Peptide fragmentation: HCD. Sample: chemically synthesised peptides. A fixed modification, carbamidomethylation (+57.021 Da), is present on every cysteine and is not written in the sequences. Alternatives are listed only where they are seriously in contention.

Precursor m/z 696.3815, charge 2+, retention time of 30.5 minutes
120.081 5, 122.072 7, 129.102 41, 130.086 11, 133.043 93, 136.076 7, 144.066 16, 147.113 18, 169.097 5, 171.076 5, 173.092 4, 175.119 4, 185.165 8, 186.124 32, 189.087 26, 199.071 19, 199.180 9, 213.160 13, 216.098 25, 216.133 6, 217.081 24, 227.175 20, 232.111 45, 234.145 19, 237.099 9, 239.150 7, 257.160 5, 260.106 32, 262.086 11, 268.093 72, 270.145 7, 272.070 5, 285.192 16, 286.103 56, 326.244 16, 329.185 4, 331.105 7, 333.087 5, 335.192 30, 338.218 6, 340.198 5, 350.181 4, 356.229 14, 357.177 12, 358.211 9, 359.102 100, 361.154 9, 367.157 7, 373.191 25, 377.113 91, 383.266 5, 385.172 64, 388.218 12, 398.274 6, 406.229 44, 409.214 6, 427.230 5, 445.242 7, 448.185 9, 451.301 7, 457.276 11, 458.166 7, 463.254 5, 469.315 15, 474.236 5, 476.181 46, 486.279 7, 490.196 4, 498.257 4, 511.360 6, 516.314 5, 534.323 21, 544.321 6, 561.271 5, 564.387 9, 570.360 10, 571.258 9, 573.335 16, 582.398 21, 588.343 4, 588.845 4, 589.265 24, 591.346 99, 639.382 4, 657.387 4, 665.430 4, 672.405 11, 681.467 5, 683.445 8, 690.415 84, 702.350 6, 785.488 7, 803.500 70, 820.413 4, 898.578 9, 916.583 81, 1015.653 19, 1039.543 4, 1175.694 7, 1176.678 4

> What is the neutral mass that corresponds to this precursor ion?
By the relation M = (m/z − 1.00728) × 2, M is 1390.748 Da.

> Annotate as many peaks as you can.
147.113 (y1); 234.145 (y2); 335.192 (y3); 406.229 (y4); 534.323 (y5); 591.346 (y6); 690.415 (y7); 803.500 (y8); 916.583 (y9); 1015.653 (y10); 588.343 (y11++); 217.081 (b2); 377.113 (b3); 476.181 (b4); 589.265 (b5); 702.350 (b6); 129.102 (y1-H2O); 130.086 (y1-NH3); 216.133 (y2-H2O); 388.218 (y4-H2O); 516.314 (y5-H2O); 573.335 (y6-H2O); 672.405 (y7-H2O); 785.488 (y8-H2O); 898.578 (y9-H2O); 199.071 (b2-H2O); 359.102 (b3-H2O); 458.166 (b4-H2O); 571.258 (b5-H2O); 189.087 (a2); 448.185 (a4); 561.271 (a5); 173.092 (int(AT)); 185.165 (int(VL-CO)); 186.124 (int(GK)); 199.180 (int(LL-CO)); 213.160 (int(VL)); 227.175 (int(LL)); 232.111 (int(CV-CO)); 257.160 (int(GKA)); 260.106 (int(CV)); 262.086 (int(TC)); 285.192 (int(VGK)); 326.244 (int(VLL)); 356.229 (int(VGKA)); 358.211 (int(GKAT)); 361.154 (int(TCV)); 373.191 (int(CVL)); 383.266 (int(LLVG)); 398.274 (int(LVGK)); 474.236 (int(TCVL)); 133.043 (Imm-C(cam)); 588.845 (y11++ 13C)

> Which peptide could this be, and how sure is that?
DTCVLLVGKATSK
Confidence: 99%

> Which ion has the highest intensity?
The identity of the m/z 359.102 peak is b3-H2O: the first 3 residues (DTC), charge 1+ after loss of water.

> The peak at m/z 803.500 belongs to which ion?
m/z 803.500: y8, the last 8 residues (LVGKATSK), charge 1+.

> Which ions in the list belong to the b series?
b2, b3, b4, b5 and b6.